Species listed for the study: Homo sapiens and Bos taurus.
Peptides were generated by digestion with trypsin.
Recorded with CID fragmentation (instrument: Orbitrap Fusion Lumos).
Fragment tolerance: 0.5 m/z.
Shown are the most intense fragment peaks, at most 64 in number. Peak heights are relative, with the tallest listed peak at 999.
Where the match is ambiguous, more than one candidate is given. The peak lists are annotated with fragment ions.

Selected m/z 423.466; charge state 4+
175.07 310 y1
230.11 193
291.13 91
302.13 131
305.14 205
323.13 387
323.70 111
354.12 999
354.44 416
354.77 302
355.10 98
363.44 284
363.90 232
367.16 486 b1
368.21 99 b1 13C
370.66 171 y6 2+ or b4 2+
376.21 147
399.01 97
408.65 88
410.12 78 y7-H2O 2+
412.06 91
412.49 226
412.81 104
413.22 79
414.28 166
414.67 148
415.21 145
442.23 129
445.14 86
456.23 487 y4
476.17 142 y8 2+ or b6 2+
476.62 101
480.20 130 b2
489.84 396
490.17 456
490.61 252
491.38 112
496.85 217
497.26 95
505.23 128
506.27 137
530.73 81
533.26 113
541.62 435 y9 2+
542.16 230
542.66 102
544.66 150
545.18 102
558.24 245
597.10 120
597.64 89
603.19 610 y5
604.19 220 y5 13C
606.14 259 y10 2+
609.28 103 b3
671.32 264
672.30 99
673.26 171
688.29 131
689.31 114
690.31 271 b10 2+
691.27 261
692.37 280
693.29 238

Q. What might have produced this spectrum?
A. [+229.1629]-HLEMNPHFGSHR, probability 99%

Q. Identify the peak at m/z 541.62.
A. mz=541.62; ion=y9 2+; description=the last 9 residues (MNPHFGSHR), charge 2+

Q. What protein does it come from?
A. ATP-dependent RNA helicase A (DHX9, Q08211, Homo sapiens), residues 669 to 680 (shared; other genes: 1).

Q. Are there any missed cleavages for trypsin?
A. None.

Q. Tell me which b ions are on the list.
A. b1, b2, b3 and b10.